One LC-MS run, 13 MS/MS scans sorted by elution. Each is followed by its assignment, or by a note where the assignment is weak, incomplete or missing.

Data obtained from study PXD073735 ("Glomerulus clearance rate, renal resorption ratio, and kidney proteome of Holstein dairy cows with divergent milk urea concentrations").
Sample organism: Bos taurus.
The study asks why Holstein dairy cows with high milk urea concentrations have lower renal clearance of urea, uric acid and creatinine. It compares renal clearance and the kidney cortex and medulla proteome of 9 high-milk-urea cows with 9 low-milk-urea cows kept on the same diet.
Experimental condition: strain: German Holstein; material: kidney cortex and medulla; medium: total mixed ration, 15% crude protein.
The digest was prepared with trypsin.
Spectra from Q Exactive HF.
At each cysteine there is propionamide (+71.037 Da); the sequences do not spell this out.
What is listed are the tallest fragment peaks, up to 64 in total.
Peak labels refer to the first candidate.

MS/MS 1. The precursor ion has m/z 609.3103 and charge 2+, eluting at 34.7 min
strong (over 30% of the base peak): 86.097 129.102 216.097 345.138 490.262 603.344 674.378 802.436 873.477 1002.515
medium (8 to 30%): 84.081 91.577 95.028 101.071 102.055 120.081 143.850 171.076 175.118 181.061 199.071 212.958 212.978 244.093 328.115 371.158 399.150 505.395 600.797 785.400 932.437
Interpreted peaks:
mz,ion
86.097,L/I immonium
101.071,Q immonium
102.055,E immonium
175.118,y1+
199.071,b2-NH3+
216.097,b2+
244.093,int. NE
328.115,b3-NH3+
345.138,b3+
399.150,b4-NH3+
490.262,y4+
600.797,precursor-NH3++
603.344,y5+
674.378,y6+
802.436,y7+
873.477,y8+
1002.515,y9+
Candidate: TNEAQAIE(+14.02)TAR
Confidence: highly likely, 85%
Intensity explained: 73%; Bonds covered: 7 of 10; Protein's organism: Bos taurus; Order not shown by the fragments: T1-N2, E8-A10

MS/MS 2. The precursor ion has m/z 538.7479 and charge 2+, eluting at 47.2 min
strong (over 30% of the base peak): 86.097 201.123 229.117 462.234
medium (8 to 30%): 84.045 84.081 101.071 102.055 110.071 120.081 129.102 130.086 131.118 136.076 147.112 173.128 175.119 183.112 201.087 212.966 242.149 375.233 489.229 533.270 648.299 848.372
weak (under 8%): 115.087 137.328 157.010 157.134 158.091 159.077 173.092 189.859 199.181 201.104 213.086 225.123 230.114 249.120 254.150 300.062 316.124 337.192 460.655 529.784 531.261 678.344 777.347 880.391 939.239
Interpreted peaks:
mz,ion
84.045,E-H2O immonium
84.081,K-NH3 immonium
86.097,L/I immonium
102.055,E immonium
129.102,y1-H2O+
130.086,y1-NH3+
147.112,y1+
173.092,int. AE-CO
201.087,int. AE
201.123,a2+
229.117,b2+
462.234,y3+
533.270,y4+
648.299,y5+
777.347,y6+
848.372,y7+
Candidate: DLAEDAPW(+31.99)K
Confidence: highly likely, 90%
Intensity explained: 61%; Bonds covered: 6 of 8; Order not shown by the fragments: D1-L2, P7-W8

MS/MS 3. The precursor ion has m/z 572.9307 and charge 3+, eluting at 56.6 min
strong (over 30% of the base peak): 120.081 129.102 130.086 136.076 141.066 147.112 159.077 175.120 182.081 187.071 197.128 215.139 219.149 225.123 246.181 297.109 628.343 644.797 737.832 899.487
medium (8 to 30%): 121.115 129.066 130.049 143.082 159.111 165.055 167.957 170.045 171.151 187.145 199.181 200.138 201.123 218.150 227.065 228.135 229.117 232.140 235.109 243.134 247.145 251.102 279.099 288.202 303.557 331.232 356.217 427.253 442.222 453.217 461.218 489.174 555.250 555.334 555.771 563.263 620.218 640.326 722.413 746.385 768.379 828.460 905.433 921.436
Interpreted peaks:
mz,ion
120.081,F immonium
129.102,y1-H2O+
130.086,y1-NH3+
136.076,Y immonium
147.112,y1+
215.139,a2+
225.123,b2-H2O+
243.134,b2+
246.181,y2+
461.218,y7++
563.263,y9++
644.797,y10++
737.832,y12++
768.379,y6+
921.436,y7+
Candidate: ELGEYGFH(+15.99)EYTEVK
Confidence: more likely than not, 75%

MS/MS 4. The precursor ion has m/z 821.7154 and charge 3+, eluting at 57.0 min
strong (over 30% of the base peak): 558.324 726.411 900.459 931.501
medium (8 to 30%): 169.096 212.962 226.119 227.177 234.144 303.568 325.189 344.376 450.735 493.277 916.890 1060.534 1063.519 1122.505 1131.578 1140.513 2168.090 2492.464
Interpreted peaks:
mz,ion
169.096,int. PA
226.119,int. PQ
227.177,b2+
234.144,y2+
325.189,int. PQV
450.735,y8++
493.277,int. PAPQV
558.324,y5+
726.411,y7+
900.459,y8+
1063.519,y9+
1122.505,b12-H2O+
1140.513,b12+
Candidate: LLEGDEGPNTGGMGAYCPAPQVSK with an M+1 precursor
Confidence: highly likely, 90%
Intensity explained: 67%; Bonds covered: 7 of 23; Protein's organism: Bos taurus; Order not shown by the fragments: E3-G12, M13-A15, P18-A19, P20-V22, S23-K24

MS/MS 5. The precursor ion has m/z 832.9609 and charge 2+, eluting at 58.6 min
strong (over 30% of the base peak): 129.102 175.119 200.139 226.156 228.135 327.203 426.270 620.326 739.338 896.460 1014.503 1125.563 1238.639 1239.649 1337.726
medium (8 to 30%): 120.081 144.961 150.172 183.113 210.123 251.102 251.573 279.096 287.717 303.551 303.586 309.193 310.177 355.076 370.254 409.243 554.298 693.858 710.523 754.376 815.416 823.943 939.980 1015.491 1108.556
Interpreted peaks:
mz,ion
175.119,y1+
200.139,a2+
210.123,b2-H2O+
228.135,b2+
309.193,b3-H2O+
310.177,b3-NH3+
327.203,b3+
409.243,b4-NH3+
426.270,b4+
554.298,y4+
823.943,precursor-NH3++
896.460,y7+
1108.556,y9-NH3+
1125.563,y9+
1238.639,y10+
1239.649,b11+
1337.726,y11+
Candidate: QVVVITQNIDELHR with an M+1 precursor
Confidence: almost certain, 99%
Intensity explained: 50%; Bonds covered: 8 of 13; Protein's organism: Bos taurus; Order not shown by the fragments: Q1-V2, T6-Q7, N8-D10, L12-H13

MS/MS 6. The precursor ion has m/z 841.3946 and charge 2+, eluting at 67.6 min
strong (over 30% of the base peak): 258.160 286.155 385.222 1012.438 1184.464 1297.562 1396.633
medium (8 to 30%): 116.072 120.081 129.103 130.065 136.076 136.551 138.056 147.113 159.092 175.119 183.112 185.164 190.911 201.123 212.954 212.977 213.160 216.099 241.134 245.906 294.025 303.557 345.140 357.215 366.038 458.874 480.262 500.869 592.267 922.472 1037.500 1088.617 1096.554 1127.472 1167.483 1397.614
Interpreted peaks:
mz,ion
136.076,Y immonium
159.092,W immonium
175.119,y1+
185.164,int. VI-CO
213.160,int. VI
258.160,a2+
286.155,b2+
385.222,b3+
592.267,y6+
1012.438,y9+
1297.562,y12+
1396.633,y13+
Candidate: WVVIGDE(+14.02)NYGEGSSR
Confidence: highly likely, 85%
Intensity explained: 49%; Bonds covered: 5 of 14; Protein's organism: Bos taurus; Order not shown by the fragments: W1-V2, I4-D6, E7-Y9, G10-S14

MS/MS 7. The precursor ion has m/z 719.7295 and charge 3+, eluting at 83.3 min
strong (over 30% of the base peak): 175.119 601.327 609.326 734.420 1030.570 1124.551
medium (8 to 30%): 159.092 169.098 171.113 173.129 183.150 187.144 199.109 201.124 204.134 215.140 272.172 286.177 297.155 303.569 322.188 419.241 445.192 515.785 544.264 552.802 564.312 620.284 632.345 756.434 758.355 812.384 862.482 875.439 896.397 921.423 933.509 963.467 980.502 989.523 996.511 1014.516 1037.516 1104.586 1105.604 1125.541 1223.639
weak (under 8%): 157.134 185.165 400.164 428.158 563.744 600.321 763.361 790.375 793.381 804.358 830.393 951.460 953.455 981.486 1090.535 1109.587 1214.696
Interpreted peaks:
mz,ion
171.113,b2+
175.119,y1+
286.177,int. TIA
297.155,b4-H2O+
322.188,y2+
515.785,y9++
544.264,b6+
564.312,y4+
734.420,y6+
812.384,b9-H2O+
830.393,b9+
862.482,y7+
933.509,y8+
996.511,b11-H2O+
1014.516,b11+
1030.570,y9+
1109.587,b12-H2O+
1214.696,y11+
Candidate: GLGSTQGQTIALPAQGLIEFR
Confidence: almost certain, 99%
Intensity explained: 33%; Bonds covered: 12 of 20; Protein's organism: Bos taurus; Order not shown by the fragments: G1-L2, G3-Q6, G7-T9, G16-L17, I18-E19

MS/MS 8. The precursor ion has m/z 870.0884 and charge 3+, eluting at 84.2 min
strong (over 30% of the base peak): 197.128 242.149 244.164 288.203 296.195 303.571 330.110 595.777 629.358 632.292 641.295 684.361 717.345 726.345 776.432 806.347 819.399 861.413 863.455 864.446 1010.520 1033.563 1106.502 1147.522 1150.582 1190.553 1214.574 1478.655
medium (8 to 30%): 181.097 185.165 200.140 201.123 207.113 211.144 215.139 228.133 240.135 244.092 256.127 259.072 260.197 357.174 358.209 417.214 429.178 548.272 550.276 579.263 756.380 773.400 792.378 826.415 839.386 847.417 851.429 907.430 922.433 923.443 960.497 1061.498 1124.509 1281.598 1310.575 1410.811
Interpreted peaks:
mz,ion
181.097,b2-H2O+
228.133,a3+
244.164,y2+
256.127,b3+
357.174,b4+
358.209,y3+
629.358,y6+
632.292,b11-H2O++
641.295,b11++
717.345,b13-H2O++
726.345,b13++
776.432,y7+
863.455,y8+
923.443,b8+
1010.520,y9+
1150.582,y11-CH4SO+
1214.574,y11+
1281.598,b11+
Candidate: TPGTW(+15.99)NHITEQIGM(+15.99)FSFTGLNPK
Confidence: about even, 50%
Alternative assignments: TPGTWNH(+15.99)ITEQIGM(+15.99)FSFTGLNPK (less likely, 15%)

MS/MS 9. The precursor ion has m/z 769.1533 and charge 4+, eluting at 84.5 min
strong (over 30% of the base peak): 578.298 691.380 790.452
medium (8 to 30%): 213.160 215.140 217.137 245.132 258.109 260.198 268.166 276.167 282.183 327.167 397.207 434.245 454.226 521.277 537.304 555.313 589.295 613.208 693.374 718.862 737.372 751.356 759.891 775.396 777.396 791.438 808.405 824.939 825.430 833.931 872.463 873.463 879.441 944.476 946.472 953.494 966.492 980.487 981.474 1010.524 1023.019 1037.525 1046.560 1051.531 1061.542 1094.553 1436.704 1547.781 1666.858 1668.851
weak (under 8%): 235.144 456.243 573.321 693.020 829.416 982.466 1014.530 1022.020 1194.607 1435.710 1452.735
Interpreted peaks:
mz,ion
213.160,int. VI
215.140,b2+
258.109,int. AEG
260.198,y2+
268.166,int. PVA
397.207,int. PVAE
434.245,y3+
456.243,b5-H2O+
521.277,y4+
555.313,b6-H2O+
573.321,b6+
578.298,y5+
691.380,y6+
718.862,b15-H2O++
777.396,b16++
790.452,y7+
824.939,b17-H2O++
833.931,b17++
873.463,b18-H2O++
1436.704,b15-H2O+
1666.858,b17+
Candidate: TLTGTVIDSGDGVTHVIPVAEGYVIGSCIK with an M+1 precursor
Confidence: highly likely, 90%
Intensity explained: 49%; Bonds covered: 10 of 29; Protein's organism: Bos taurus; Order not shown by the fragments: T1-L2, T3-V6, I7-V16, P18-Y23, I29-K30

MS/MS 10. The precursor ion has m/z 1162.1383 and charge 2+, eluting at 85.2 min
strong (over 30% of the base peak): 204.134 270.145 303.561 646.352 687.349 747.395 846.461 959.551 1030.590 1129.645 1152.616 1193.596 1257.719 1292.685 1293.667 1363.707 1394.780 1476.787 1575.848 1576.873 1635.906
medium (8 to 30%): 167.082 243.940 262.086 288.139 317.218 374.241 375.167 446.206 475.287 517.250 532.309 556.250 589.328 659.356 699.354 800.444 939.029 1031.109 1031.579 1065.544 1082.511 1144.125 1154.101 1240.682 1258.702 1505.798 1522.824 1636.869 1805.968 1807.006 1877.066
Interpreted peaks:
mz,ion
204.134,y2+
262.086,b2+
288.139,int. CL
317.218,y3+
374.241,y4+
375.167,b3+
446.206,b4+
475.287,y5+
517.250,b5+
532.309,y6+
556.250,b6-H2O+
589.328,y7+
646.352,y8+
659.356,a7+
687.349,b7+
747.395,y9+
800.444,b8+
846.461,y10+
939.029,y20++
959.551,y11+
1030.590,y12+
1031.109,y22++
1065.544,b10+
1129.645,y13+
1152.616,precursor-H2O++
1193.596,b11+
1240.682,y14-NH3+
1257.719,y14+
1292.685,b12+
1363.707,b13+
1394.780,y15+
1476.787,b14+
1505.798,y16-NH3+
1522.824,y16+
1575.848,b15+
1635.906,y17+
1877.066,y20+
Candidate: SCLAAGLLQHQVAIVTGGGTGIGK with an M+1 precursor
Confidence: almost certain, 99%
Intensity explained: 77%; Bonds covered: 20 of 23; Protein's organism: Bos taurus; Order not shown by the fragments: S1-C2, G6-L7, G23-K24

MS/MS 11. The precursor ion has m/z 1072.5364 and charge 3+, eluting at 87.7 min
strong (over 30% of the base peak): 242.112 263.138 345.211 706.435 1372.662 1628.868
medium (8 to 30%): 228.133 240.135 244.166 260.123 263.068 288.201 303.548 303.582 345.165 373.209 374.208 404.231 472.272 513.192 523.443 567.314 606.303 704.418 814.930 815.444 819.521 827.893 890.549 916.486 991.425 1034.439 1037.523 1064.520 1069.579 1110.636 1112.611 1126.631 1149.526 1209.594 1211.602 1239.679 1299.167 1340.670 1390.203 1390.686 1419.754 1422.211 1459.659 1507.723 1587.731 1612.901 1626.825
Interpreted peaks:
mz,ion
242.112,b3-H2O+
260.123,b3+
263.068,int. M(+15.99)D
288.201,y2+
345.211,y6-NH3++
373.209,b4+
472.272,b5+
706.435,y6+
814.930,y14++
819.521,y7+
890.549,y8+
1110.636,y10+
1149.526,b12+
1239.679,y11+
1299.167,y24++
1372.662,b26++
1390.203,y26-CH4SO++
1422.211,y26++
1587.731,b16+
1628.868,y14+
Candidate: TTGIVM(+15.99)DSGDGVTHTVP(+15.99)IYEGYALPHAILR
Confidence: less likely, 30%
Alternative assignments: TTGIVMDSGDGVTH(+15.99)TVP(+15.99)IYEGYALPHAILR (less likely, 10%)

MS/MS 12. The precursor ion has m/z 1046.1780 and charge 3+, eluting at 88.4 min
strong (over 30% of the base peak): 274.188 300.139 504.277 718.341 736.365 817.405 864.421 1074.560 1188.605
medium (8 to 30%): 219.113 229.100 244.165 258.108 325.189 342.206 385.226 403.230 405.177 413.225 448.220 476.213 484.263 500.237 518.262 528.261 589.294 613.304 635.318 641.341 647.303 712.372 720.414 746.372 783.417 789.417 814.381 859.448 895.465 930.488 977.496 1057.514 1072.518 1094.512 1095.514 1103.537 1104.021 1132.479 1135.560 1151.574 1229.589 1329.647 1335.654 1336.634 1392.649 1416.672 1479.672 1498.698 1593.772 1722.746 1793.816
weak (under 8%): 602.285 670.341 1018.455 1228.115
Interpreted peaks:
mz,ion
219.113,b2+
229.100,int. PM
258.108,int. ADA
274.188,y2+
300.139,int. PMA
325.189,int. NPI
385.226,y3-H2O+
403.230,y3+
405.177,b4+
448.220,a5+
476.213,b5+
504.277,y4+
589.294,b6+
613.304,int. PMALAE
635.318,y5+
718.341,b7+
736.365,y6+
789.417,a8+
817.405,b8+
864.421,y7+
930.488,b9+
977.496,y8+
1057.514,y9-NH3+
1074.560,y9+
1094.512,y20-H2O++
1103.537,y20++
1188.605,y10+
1335.654,y11+
1392.649,y12+
1479.672,y13+
1722.746,y15+
1793.816,y16+
Candidate: AFADALEVIPMALAENSGM(+15.99)NPIQTMTEVR with an M+1 precursor
Confidence: almost certain, 98%
Intensity explained: 68%; Bonds covered: 21 of 28; Protein's organism: Bos taurus; Order not shown by the fragments: A1-F2, A3-D4, P10-L13, E15-N16, V28-R29

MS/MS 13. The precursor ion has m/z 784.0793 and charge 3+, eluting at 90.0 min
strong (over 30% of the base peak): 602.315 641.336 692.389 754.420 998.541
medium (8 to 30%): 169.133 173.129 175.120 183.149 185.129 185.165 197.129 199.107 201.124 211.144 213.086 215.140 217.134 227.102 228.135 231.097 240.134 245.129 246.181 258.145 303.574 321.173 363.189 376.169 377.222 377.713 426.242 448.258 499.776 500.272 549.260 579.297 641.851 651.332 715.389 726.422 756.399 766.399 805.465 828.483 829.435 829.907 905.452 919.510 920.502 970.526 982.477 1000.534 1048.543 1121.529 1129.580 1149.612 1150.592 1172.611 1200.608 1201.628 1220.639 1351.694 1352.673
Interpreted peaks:
mz,ion
183.149,int. LP-CO
211.144,int. LP
213.086,int. TE-H2O
217.134,int. PF-CO
228.135,int. VQ
231.097,int. TE
245.129,int. PF
246.181,y2+
321.173,b5++
376.169,int. PFM
377.222,y3+
377.713,b6++
426.242,b7++
448.258,y4+
499.776,b8++
500.272,b8++ 13C
579.297,y5+
602.315,y11-NH3++
641.336,b5+
651.332,b11++
692.389,y6+
726.422,a6+
754.420,b6+
805.465,y7+
829.435,b14++
919.510,y8+
998.541,b8+
1048.543,y9+
1129.580,b9+
1149.612,y10+
1200.608,b10+
1220.639,y11+
1351.694,y12+
Candidate: RVQQELPFMATENIIMAMVK with an M+1 precursor
Confidence: almost certain, 99%
Intensity explained: 67%; Bonds covered: 14 of 19; Protein's organism: Bos taurus; Order not shown by the fragments: R1-E5, V19-K20